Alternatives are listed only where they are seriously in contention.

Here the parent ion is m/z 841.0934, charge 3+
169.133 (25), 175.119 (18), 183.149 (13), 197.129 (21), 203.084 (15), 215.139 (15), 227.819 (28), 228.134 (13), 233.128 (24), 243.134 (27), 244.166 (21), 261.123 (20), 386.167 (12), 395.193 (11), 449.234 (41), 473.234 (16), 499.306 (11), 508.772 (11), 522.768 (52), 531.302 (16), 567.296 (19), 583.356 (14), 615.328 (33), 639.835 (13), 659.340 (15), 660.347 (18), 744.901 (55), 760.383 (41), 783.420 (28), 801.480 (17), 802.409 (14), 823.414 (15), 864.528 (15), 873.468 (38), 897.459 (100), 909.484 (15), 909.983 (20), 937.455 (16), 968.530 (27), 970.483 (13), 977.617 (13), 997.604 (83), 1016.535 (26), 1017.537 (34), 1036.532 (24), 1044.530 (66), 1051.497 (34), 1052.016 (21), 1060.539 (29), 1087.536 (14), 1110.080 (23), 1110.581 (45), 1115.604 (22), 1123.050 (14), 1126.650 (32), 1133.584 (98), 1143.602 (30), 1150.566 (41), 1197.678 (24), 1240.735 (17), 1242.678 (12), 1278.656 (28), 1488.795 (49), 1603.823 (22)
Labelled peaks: 244.17 -> y2 | 659.34 -> y7 | 760.38 -> y8 | 873.47 -> y9 | 1036.53 -> y10 | 1133.58 -> y11 | 567.30 -> y11^2+ | 243.13 -> b2 | 228.13 -> y5-H2O^2+ | 615.33 -> y12-NH3^2+ | 215.14 -> a2
Peptide: IELSSSNSTEINLPYITADATGPK (prob. 90%)
Modified residues: none; Formula: C109H177N27O41; Precursor mass error: -0.5 ppm; Backbone bonds with an ion: 7 of 23; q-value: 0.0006; Measured neutral mass: 2520.258 Da; Stretches of unproven order: I1-E2, L3-L13, A18-G22, P23-K24

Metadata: Digestion protease: trypsin. Run on Orbitrap Exploris 240.